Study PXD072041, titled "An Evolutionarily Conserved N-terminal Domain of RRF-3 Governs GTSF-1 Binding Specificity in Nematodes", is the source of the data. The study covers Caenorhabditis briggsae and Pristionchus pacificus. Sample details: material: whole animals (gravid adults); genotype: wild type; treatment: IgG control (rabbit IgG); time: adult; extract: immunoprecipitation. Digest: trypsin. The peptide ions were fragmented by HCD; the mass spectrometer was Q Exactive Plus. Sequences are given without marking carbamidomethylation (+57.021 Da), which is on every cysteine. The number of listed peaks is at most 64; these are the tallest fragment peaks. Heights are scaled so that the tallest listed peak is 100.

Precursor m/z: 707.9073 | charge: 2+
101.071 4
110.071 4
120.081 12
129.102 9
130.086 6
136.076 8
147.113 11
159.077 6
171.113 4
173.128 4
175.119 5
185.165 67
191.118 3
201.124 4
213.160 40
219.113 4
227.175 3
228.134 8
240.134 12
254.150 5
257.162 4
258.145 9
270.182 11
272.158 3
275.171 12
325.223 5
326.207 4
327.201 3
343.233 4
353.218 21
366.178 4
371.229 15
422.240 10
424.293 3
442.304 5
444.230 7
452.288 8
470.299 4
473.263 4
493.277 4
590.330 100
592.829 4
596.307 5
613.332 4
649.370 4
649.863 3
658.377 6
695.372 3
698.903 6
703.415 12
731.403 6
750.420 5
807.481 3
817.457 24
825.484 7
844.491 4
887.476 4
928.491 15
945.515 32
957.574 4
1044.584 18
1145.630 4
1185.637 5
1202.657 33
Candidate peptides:
* VLGTVQNIPAFQK, 99%
Calculated mass: 1413.7980 Da
Precursor error: +1.4 ppm
Neutral mass: 1413.800 Da
Residues the ladder does not order: none
Labelled peaks:
101.071 4 imm Q
110.071 4 ?
120.081 12 imm F
129.102 9 y1-H2O
130.086 6 y1-NH3
136.076 8 ?
147.113 11 y1
159.077 6 internal-GT
171.113 4 internal-LG
173.128 4 internal-TV-CO
175.119 5 ?
185.165 67 a2
191.118 3 internal-AF-CO
201.124 4 internal-TV
213.160 40 b2
219.113 4 internal-AF
227.175 3 ?
228.134 8 internal-VQ
240.134 12 ?
254.150 5 internal-LGT-H2O
257.162 4 y2-H2O
258.145 9 y2-NH3
270.182 11 b3
272.158 3 internal-LGT
275.171 12 y2
325.223 5 ?
326.207 4 ?
327.201 3 ?
343.233 4 a4
353.218 21 b4-H2O
366.178 4 ?
371.229 15 b4
422.240 10 y3
424.293 3 ?
442.304 5 a5
444.230 7 ?
452.288 8 b5-H2O
470.299 4 b5
473.263 4 y8^2
493.277 4 y4
590.330 100 y5
592.829 4 y11-H2O^2
596.307 5 ?
613.332 4 ?
649.370 4 y12-H2O^2
649.863 3 y12-NH3^2
658.377 6 y12^2
695.372 3 b7-NH3
698.903 6 precursor-H2O^2
703.415 12 y6
731.403 6 ?
750.420 5 ?
807.481 3 b8-H2O
817.457 24 y7
825.484 7 b8
844.491 4 ?
887.476 4 ?
928.491 15 y8-NH3
945.515 32 y8
957.574 4 ?
1044.584 18 y9
1145.630 4 y10
1185.637 5 y11-NH3
1202.657 33 y11